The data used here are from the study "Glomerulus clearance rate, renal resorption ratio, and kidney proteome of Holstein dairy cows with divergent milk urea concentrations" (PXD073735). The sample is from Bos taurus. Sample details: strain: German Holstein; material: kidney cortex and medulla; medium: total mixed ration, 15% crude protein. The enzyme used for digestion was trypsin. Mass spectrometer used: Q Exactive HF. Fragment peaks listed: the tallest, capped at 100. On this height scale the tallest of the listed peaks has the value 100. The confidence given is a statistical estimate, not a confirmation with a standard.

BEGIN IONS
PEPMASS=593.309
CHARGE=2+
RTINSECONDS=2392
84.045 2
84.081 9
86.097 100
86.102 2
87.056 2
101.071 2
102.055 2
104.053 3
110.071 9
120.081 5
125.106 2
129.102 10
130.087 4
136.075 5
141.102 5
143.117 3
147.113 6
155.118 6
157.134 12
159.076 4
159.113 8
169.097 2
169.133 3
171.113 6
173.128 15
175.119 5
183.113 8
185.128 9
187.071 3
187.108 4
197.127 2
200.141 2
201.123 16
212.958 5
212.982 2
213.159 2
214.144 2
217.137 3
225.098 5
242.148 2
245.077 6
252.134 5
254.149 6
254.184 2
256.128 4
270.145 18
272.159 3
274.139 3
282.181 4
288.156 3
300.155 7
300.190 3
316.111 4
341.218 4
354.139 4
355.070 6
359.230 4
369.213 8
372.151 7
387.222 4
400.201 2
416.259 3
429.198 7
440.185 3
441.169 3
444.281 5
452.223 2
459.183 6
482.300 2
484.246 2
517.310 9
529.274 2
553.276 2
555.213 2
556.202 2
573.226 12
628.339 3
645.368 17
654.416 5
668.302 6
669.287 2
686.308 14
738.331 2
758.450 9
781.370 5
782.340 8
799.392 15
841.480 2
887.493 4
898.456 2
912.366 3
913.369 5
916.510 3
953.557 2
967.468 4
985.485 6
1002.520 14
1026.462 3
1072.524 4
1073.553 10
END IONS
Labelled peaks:
- 86.097: imm L/I
- 87.056: imm N
- 110.071: imm H
- 159.113: internal SV-CO
- 169.097: internal SV-H2O
- 173.128: a2
- 183.113: b2-H2O
- 187.108: internal SV
- 201.123: b2
- 213.159: internal VL
- 225.098: internal SH
- 256.128: internal SSV-H2O
- 270.145: b3-H2O
- 274.139: internal SSV
- 282.181: internal SVL-H2O
- 288.156: b3
- 300.190: internal SVL
- 341.218: internal LLN
- 354.139: y3-H2O
- 359.230: a4
- 369.213: b4-H2O
- 372.151: y3
- 387.222: b4
- 400.201: y7 2+
- 440.185: internal NSHT
- 441.169: y4-H2O
- 452.223: internal LNSH
- 459.183: y4
- 482.300: b5-H2O
- 484.246: y9-H2O 2+
- 555.213: y5-H2O
- 556.202: y5-NH3
- 573.226: y5
- 668.302: y6-H2O
- 669.287: y6-NH3
- 686.308: y6
- 799.392: y7
- 898.456: y8
- 985.485: y9
- 1072.524: y10
Candidate: LSSVLLNSHTD (high)
PTMs: none; Molecular formula: C50H84N14O19; Share of listed intensity explained: 52%; Species: Bos taurus; Neutral mass: 1184.603 Da